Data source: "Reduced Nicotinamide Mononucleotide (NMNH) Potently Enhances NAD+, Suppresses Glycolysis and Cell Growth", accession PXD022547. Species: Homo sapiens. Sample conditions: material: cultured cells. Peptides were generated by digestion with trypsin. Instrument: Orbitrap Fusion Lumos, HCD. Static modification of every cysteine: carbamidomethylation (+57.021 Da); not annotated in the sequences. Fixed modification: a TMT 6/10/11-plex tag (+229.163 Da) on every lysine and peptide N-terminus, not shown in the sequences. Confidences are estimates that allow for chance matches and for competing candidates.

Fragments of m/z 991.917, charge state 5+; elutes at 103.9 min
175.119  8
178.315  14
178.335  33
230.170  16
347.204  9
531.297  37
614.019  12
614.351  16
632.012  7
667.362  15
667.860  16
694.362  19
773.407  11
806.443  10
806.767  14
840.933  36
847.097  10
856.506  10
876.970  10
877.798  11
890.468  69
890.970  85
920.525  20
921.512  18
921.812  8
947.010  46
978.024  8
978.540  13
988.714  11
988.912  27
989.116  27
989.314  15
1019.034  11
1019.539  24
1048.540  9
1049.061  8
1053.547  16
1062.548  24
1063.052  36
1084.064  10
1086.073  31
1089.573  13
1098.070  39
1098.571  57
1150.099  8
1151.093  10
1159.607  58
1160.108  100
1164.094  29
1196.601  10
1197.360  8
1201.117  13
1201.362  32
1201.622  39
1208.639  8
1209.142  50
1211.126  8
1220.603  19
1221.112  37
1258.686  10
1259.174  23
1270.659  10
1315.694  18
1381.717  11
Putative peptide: SVDYPCLLRPSYVLSGSAMNVVFSEDEMKKFLEEATR (99%)
Modified residues: only the fixed ones
Formula: C212[13C]12H355N50[15N]3O66S3
Explained intensity: 67%
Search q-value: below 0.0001
Protein: Carbamoyl-phosphate synthase [ammonia], mitochondrial (CPS1, P31327)
Location: 1121-1157
Fragment ions:
175.119  8 "y1"
178.315  14 "unknown"
178.335  33 "unknown"
230.170  16 "intact tag"
347.204  9 "y3"
531.297  37 "b3"
614.019  12 "y11^3"
614.351  16 "y11^3 isotope"
632.012  7 "unknown"
667.362  15 "b9^2"
667.860  16 "b9^2 isotope"
694.362  19 "b4"
773.407  11 "y15^3"
806.443  10 "unknown"
806.767  14 "unknown"
840.933  36 "b12^2"
847.097  10 "unknown"
856.506  10 "unknown"
876.970  10 "unknown"
877.798  11 "unknown"
890.468  69 "b13^2"
890.970  85 "b13^2 isotope"
920.525  20 "y11^2"
921.512  18 "unknown"
921.812  8 "unknown"
947.010  46 "b14^2"
978.024  8 "y12^2"
978.540  13 "unknown"
988.714  11 "unknown"
988.912  27 "unknown"
989.116  27 "unknown"
989.314  15 "unknown"
1019.034  11 "b16^2"
1019.539  24 "b16^2 isotope"
1048.540  9 "unknown"
1049.061  8 "unknown"
1053.547  16 "b17-H2O^2"
1062.548  24 "b17^2"
1063.052  36 "b17^2 isotope"
1084.064  10 "unknown"
1086.073  31 "y14^2"
1089.573  13 "unknown"
1098.070  39 "b18^2"
1098.571  57 "b18^2 isotope"
1150.099  8 "unknown"
1151.093  10 "y15-NH3^2"
1159.607  58 "y15^2"
1160.108  100 "y15^2 isotope"
1164.094  29 "unknown"
1196.601  10 "unknown"
1197.360  8 "unknown"
1201.117  13 "unknown"
1201.362  32 "unknown"
1201.622  39 "unknown"
1208.639  8 "unknown"
1209.142  50 "y16^2"
1211.126  8 "unknown"
1220.603  19 "b20^2"
1221.112  37 "b20^2 isotope"
1258.686  10 "y17^2"
1259.174  23 "unknown"
1270.659  10 "unknown"
1315.694  18 "y18^2"
1381.717  11 "unknown"